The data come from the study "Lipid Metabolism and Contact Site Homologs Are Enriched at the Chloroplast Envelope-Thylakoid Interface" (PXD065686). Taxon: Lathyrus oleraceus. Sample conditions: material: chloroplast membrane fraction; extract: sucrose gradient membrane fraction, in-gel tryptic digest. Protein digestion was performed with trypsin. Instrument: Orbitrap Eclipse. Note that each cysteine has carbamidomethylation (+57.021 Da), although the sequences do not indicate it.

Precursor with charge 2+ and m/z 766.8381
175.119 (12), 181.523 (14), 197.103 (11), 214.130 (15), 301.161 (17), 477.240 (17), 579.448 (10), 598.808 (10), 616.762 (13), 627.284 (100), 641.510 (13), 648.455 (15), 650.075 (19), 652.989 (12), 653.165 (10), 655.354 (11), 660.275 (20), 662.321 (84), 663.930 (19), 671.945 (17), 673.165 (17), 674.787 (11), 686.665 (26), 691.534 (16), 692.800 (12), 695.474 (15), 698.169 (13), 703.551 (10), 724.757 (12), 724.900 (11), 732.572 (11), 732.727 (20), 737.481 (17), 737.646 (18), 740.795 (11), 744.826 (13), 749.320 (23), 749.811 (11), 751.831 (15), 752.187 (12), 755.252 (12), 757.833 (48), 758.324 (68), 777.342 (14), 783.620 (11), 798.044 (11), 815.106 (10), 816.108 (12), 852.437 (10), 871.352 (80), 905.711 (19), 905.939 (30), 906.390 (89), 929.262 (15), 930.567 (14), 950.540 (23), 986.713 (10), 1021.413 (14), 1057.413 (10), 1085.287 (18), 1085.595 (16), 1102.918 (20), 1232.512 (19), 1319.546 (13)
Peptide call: GRSPNDEDANGTGSR - 0.99
PTMs: none; Elemental formula: C57H93N23O27; Mass error: +0.3 ppm; Share of listed intensity explained: 48%; Protein match: Uncharacterized protein (KIW84_064789, A0A9D4WFA7); Protein's organism: Pisum sativum; Precursor neutral mass: 1531.662 Da; Order not shown by the fragments: G1-R2, P4-N5, A9-N10, G11-S14
Matched peaks:
y1+: 175.12
b2-NH3+: 197.10
b2+: 214.13
b3+: 301.16
y5+: 477.24
y12++: 616.76
b6+: 627.28
y13++: 660.28
y7+: 662.32
prec-H2O++: 757.83
prec-NH3++: 758.32
y8+: 777.34
b8+: 871.35
y9+: 906.39
y10+: 1021.41
y12+: 1232.51
y13+: 1319.55